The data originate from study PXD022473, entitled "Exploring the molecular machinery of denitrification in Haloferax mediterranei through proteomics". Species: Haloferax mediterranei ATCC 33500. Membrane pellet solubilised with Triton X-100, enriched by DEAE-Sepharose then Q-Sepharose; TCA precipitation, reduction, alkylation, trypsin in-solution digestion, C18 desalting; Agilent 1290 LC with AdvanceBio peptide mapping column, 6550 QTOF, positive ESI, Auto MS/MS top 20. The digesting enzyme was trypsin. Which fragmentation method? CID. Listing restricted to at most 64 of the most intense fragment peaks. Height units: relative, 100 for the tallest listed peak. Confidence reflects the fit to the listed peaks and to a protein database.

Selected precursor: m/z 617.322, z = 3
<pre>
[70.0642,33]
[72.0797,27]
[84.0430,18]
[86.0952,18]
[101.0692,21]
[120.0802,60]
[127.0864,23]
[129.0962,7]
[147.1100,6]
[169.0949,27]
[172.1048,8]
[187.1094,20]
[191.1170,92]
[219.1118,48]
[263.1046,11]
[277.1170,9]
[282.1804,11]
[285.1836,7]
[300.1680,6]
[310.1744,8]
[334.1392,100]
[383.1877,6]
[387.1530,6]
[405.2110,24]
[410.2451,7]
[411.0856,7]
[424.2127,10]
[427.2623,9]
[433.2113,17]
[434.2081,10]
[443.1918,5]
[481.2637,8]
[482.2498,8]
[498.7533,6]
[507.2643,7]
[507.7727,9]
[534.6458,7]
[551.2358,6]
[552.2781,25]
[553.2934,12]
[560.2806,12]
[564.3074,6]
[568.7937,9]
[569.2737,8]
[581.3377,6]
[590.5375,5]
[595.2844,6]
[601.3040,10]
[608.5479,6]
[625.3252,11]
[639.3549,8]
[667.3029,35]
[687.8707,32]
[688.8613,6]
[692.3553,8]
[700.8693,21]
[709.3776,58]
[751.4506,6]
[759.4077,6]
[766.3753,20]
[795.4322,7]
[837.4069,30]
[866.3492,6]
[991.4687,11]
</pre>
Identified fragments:
* 147.1100 = y1 +K
* 310.1744 = y2 +Y
* 424.2127 = y3 +N
* 552.2781 = y5 +AG
* 667.3029 = y6 +D
* 766.3753 = y7 +V
* 837.4069 = y8 +A
* 568.7937 = y10(2+) +QK[Carbamyl]
* 625.3252 = y11(2+) +I
* 709.3776 = y13(2+) +PA
* 219.1118 = b2 +AF
* 334.1392 = b3 +D
* 433.2113 = b4 +V
* 601.3040 = b6 +PA
* 507.2643 = b9(2+) +IQK[Carbamyl]
* 991.4687 = y9-17
* 560.2806 = y10-17(2+)
* 700.8693 = y13-17(2+)
* 498.7533 = b9-17(2+)
* 191.1170 = a2
* 405.2110 = a4
* 169.0949 = int. PA
* 282.1804 = int. PAI
* 300.1680 = int. QK[Carbamyl]
* 581.3377 = int. PAIQK[Carbamyl]
* 70.0642 = immonium P
* 72.0797 = immonium V
* 84.0430 = immonium Q-17
* 86.0952 = immonium L/I
* 101.0692 = immonium Q
* 120.0802 = immonium F
Peptide matches:
- AFDVPAIQK[Carbamyl]AVDAGNYK: very likely
Formula: C83H128N22O26
Calculated monoisotopic mass: 1848.9370 Da
Matched intensity: 73%
Bonds covered: 12 of 16
Organism: Haloferax mediterranei
Precursor neutral mass: 1848.944 Da
Stretches of unproven order: A1-F2, P5-A6, Q8-K9, A13-G14